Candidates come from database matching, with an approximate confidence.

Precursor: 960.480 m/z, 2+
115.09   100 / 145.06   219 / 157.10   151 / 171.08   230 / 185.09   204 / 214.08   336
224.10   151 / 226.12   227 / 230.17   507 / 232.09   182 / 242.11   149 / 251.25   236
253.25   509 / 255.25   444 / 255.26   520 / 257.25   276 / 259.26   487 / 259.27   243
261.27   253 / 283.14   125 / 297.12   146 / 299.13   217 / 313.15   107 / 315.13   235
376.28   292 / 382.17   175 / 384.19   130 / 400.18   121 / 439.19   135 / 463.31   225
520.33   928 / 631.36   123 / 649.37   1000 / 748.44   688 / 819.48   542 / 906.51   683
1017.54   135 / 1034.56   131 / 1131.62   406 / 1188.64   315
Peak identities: 649.37 is y4; 520.33 is y3; 748.44 is y5; 906.51 is y7; 819.48 is y6; 230.17 is cleaved tag; 1131.62 is y9; 214.08 is b3-H2O; 1188.64 is y10; 376.28 is y1; 315.13 is b4-H2O; 226.12 is int PQ; 463.31 is y2; 145.06 is b2; 299.13 is int PSGG; 185.09 is int PS; 232.09 is b3; 157.10 is int PS-CO; 224.10 is int PSG-H2O; 242.11 is int PSG; 1017.54 is y8-NH3; 1034.56 is y8; 384.19 is int TGPQ; 283.14 is int GPQ; 631.36 is y4-H2O; 400.18 is int PSGGT; 313.15 is int PQS
Putative peptide: SGSTPSGGTGPQSAVEGSK[TMT6plex], high
Mods: a TMT 6/10/11-plex tag on K19; Chemical formula: C75[13C]4H131N22[15N]O32; Matched intensity: 69%; Backbone bonds with an ion: 12 of 18; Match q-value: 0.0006; Residues whose order the peaks leave open: S1-G2, T4-T9

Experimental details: Taxonomy: Mytilus galloprovincialis. Recorded for this sample: material: oocytes; multiplexed conditions: seawater control, DMSO 1.5 M, ethylene glycol 1.5 M, each cryoprotectant with flash freezing or monitored slow freezing; fraction: 1. The protease used was trypsin. Instrument: LTQ Orbitrap Elite.